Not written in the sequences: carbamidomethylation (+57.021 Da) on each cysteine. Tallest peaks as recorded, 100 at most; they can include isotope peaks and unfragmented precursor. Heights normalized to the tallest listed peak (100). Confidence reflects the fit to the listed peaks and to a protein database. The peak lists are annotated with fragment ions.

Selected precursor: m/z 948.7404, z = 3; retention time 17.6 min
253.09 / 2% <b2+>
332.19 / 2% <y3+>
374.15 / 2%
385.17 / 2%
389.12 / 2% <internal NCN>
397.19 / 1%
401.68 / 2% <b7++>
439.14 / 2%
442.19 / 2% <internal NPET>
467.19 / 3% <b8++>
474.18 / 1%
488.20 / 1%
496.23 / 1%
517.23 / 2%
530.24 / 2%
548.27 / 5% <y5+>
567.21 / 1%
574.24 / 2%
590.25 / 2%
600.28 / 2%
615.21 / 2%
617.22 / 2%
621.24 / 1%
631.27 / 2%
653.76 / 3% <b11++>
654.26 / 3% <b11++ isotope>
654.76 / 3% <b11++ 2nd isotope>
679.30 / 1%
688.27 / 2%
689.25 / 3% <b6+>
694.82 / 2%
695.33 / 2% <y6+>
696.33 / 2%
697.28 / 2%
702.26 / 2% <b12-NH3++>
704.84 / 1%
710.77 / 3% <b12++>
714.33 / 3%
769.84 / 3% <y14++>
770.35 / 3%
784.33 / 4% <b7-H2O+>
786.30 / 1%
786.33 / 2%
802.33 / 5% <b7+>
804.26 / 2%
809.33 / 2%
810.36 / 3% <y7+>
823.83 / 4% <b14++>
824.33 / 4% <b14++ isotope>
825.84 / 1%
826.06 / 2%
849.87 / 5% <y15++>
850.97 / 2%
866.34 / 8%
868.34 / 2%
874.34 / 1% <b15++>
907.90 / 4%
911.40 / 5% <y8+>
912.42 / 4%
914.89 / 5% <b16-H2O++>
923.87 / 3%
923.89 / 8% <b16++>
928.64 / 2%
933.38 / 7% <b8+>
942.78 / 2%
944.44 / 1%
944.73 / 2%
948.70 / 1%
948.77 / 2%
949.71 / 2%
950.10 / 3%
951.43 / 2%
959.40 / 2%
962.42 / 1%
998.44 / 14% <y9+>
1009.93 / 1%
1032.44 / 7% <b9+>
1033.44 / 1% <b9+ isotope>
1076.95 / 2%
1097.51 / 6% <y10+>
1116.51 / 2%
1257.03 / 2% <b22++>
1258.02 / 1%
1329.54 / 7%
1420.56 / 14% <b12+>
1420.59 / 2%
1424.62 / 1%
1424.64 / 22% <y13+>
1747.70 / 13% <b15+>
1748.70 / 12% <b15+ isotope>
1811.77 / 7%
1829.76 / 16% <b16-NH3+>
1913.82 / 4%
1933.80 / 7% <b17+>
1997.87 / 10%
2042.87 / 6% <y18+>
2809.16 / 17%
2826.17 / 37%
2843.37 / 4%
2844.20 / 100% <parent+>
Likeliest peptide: DHGYESIMVNCNPETVSTDFDTANK, confident, 99%
Modified residues: only the fixed ones; Elemental formula: C118H178N32O46S2; Mass error: -0.7 ppm; From protein: Carbamoyl phosphate synthase large chain (carB, B2UPH5); Position in protein: 584-608; Taxon: Akkermansia muciniphila; Observed mass: 2843.199 Da; Stretches of unproven order: D1-H2, G3-S6, P13-E14, D21-T22, A23-K25

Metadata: The sample was taken from Akkermansia muciniphila ATCC BAA-835. Sample details: strain: ATCC BAA-835; treatment: monoculture; medium: BHI base medium; material: cell pellet; time: 24 h. Proteolytic enzyme: trypsin. Measurements were performed with timsTOF Pro as the instrument.